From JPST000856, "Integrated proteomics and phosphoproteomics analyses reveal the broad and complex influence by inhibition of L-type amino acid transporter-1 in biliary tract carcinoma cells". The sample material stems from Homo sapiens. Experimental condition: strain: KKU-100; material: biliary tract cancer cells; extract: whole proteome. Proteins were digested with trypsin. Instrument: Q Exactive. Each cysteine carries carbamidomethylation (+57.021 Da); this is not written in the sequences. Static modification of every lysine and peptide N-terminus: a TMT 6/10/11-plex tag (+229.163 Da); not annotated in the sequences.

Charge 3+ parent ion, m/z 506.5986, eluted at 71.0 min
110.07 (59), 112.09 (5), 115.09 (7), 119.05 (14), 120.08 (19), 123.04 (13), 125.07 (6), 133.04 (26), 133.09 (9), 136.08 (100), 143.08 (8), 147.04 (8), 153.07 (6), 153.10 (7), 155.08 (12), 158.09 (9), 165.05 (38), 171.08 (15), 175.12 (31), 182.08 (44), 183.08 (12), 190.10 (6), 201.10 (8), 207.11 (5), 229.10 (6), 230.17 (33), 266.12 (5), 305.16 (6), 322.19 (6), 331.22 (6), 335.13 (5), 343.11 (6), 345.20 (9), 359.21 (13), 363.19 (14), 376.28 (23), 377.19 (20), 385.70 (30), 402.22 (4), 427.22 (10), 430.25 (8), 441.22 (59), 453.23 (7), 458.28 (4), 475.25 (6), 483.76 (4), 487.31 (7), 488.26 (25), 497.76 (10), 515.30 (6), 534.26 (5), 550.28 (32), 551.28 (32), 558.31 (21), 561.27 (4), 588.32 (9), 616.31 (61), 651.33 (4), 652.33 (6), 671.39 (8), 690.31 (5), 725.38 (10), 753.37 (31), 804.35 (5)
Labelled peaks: imm H = 110.07; imm Y = 136.08; y1 = 182.08; intact tag = 230.17; internal-QH = 266.12; a1 = 331.22; b1 = 359.21; b4++ = 377.19; b5++ = 441.22; b2 = 488.26; b6++ = 497.76; a3 = 588.32; b3 = 616.31; a4 = 725.38; b4 = 753.37
Candidate sequences:
1. EEQHQLAVTAY 99%
Mods: only the fixed ones | Molecular formula: C64[13C]4H105N16[15N]O22 | Monoisotopic mass: 1516.7725 Da | Mass error: +1.0 ppm | Explained intensity: 47% | Source protein: Eukaryotic translation initiation factor 3 subunit A (EIF3A, Q14152) | Location: 547-557 | Organism: Homo sapiens | Measured neutral mass: 1516.774 Da | Specificity: one end was not made by the enzyme